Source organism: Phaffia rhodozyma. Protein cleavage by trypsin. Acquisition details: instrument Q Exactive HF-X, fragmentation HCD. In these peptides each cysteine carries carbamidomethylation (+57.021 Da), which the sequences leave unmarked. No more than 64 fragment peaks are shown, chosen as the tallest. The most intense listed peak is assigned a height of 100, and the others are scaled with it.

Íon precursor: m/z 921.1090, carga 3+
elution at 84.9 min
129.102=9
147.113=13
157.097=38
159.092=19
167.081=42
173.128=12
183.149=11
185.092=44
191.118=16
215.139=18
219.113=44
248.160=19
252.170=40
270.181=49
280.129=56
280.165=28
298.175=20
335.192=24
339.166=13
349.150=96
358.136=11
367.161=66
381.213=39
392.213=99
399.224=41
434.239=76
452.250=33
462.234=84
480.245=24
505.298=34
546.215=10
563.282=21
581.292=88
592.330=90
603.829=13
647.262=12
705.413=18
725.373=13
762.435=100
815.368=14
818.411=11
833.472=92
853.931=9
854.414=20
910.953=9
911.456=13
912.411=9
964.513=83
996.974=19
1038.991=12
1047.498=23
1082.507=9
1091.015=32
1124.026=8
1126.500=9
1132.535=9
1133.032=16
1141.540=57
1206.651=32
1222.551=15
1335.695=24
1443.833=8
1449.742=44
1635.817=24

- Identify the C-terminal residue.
  Lysine, i.e. K.

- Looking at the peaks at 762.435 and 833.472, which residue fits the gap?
  For a gap of 71.037, the match is alanine (A), with residue mass 71.037.

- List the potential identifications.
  {"[-17.0265]-QAPSITSTGDNAWNEK[+114.0429]MAGLSIGSTK": "99%"}

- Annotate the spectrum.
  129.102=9 y1-H2O
147.113=13 y1
157.097=38 int(PS-CO)
159.092=19 none
167.081=42 int(PS-H2O)
173.128=12 none
183.149=11 none
185.092=44 int(PS)
191.118=16 none
215.139=18 int(IT)
219.113=44 none
248.160=19 y2
252.170=40 none
270.181=49 none
280.129=56 b3
280.165=28 int(PSI-H2O)
298.175=20 int(PSI)
335.192=24 y3
339.166=13 a4
349.150=96 b4-H2O
358.136=11 int(GDNA)
367.161=66 b4
381.213=39 none
392.213=99 y4
399.224=41 int(PSIT)
434.239=76 none
452.250=33 a5
462.234=84 b5-H2O
480.245=24 b5
505.298=34 y5
546.215=10 none
563.282=21 b6-H2O
581.292=88 b6
592.330=90 y6
603.829=13 y11^2
647.262=12 none
705.413=18 y7
725.373=13 y13^2
762.435=100 y8
815.368=14 none
818.411=11 y14^2
833.472=92 y9
853.931=9 y15^2
854.414=20 none
910.953=9 y16^2
911.456=13 y16^2 isotope
912.411=9 none
964.513=83 y10
996.974=19 y18^2
1038.991=12 y19-NH3^2
1047.498=23 y19^2
1082.507=9 y20-NH3^2
1091.015=32 y20^2
1124.026=8 none
1126.500=9 b12
1132.535=9 y21-H2O^2
1133.032=16 y21-NH3^2
1141.540=57 y21^2
1206.651=32 y11
1222.551=15 none
1335.695=24 y12
1443.833=8 none
1449.742=44 y13
1635.817=24 y14

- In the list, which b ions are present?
  b3, b4, b5, b6 and b12.

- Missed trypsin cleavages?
  None were missed.

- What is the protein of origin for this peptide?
  Aromatic amino acid aminotransferase and related proteins (A0A0F7SMC3), residues 438 to 463.

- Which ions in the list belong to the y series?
  y1, y2, y3, y4, y5, y6, y7, y8, y9, y10, y11, y12, y13, y14, y15, y16, y18, y19, y20 and y21.